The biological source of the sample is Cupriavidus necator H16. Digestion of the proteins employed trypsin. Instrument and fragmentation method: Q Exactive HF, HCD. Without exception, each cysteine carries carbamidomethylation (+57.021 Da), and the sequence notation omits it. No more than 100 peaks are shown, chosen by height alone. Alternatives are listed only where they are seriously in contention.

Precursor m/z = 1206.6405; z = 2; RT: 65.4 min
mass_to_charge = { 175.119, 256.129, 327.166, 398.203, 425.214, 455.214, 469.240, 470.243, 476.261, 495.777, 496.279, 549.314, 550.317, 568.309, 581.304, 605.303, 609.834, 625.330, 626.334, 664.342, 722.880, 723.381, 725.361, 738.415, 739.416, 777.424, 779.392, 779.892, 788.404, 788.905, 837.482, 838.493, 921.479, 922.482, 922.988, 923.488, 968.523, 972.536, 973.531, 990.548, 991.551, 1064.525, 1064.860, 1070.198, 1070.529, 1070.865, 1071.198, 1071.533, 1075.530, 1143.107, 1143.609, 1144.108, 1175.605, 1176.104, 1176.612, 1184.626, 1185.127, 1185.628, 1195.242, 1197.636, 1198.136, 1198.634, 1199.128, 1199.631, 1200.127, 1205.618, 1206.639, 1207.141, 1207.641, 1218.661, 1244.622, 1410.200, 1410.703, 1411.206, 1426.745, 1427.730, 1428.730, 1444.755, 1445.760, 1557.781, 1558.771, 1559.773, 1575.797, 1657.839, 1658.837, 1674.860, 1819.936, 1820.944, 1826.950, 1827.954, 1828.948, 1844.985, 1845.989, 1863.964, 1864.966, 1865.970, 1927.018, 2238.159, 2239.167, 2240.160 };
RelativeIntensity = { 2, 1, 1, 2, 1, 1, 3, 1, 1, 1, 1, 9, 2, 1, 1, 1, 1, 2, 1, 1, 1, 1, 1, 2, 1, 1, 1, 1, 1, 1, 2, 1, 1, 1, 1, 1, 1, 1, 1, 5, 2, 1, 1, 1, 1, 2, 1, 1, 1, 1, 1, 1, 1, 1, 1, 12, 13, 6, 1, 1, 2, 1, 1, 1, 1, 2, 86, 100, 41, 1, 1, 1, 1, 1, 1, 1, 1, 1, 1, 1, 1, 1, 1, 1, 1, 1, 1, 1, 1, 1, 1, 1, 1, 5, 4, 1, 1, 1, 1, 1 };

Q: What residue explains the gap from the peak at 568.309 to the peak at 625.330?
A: Gap of 57.021 observed, consistent with residue mass 57.021 for glycine (G).

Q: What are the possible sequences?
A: [+26.0157]-TGAAAAVGLVMPELDGRLDGFAVR 90%

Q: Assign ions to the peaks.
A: 175.12 [y1]; 549.31 [y5]; 664.34 [y6]; 777.42 [y7]; 990.55 [y9]; 1218.66 [y11]; 1444.76 [y13]; 722.88 [y13++]; 1575.80 [y14]; 788.40 [y14++]; 1674.86 [y15]; 1143.11 [y23++]; 256.13 [b3]; 327.17 [b4]; 398.20 [b5]; 469.24 [b6]; 568.31 [b7]; 625.33 [b8]; 738.42 [b9]; 837.48 [b10]; 968.52 [b11]; 1863.96 [b19]; 2238.16 [b23]; 1426.75 [y13-H2O]; 1427.73 [y13-NH3]; 1557.78 [y14-H2O]; 1558.77 [y14-NH3]; 779.39 [y14-H2O++]; 1657.84 [y15-NH3]; 1826.95 [y17-H2O]; 1827.95 [y17-NH3]; 1927.02 [y18-NH3]; 1197.64 [prec-H2O++]; 1198.14 [prec-NH3++]; 1206.64 [prec++]; 455.21 [int. PELD]; 470.24 [b6 iso1]; 550.32 [y5 iso1]; 626.33 [b8 iso1]; 723.38 [y13++ iso1]; 739.42 [b9 iso1]; 779.89 [y14-H2O++ iso1]; 788.91 [y14++ iso1]; 838.49 [b10 iso1]; 991.55 [y9 iso1]; 1143.61 [y23++ iso1]; 1144.11 [y23++ iso2]; 1198.63 [prec-NH3++ iso1]; 1199.13 [prec-NH3++ iso2]; 1199.63 [prec-NH3++ iso3]; 1207.14 [prec++ iso1]; 1207.64 [prec++ iso2]; 1428.73 [y13-NH3 iso1]; 1445.76 [y13 iso1]; 1559.77 [y14-NH3 iso1]; 1658.84 [y15-NH3 iso1]; 1828.95 [y17-NH3 iso1]; 1864.97 [b19 iso1]; 1865.97 [b19 iso2]; 2239.17 [b23 iso1]; 2240.16 [b23 iso2]

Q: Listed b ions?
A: b3, b4, b5, b6, b7, b8, b9, b10, b11, b19 and b23.

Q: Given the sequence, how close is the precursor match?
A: m/z (calc) = 1206.6388; error = +1.4 ppm.

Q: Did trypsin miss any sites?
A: The enzyme failed to cut after R17, giving a count of 1.

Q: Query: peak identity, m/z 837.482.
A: The peak at m/z 837.482 belongs to b10, i.e. the first 10 residues (TGAAAAVGLV), charge 1+.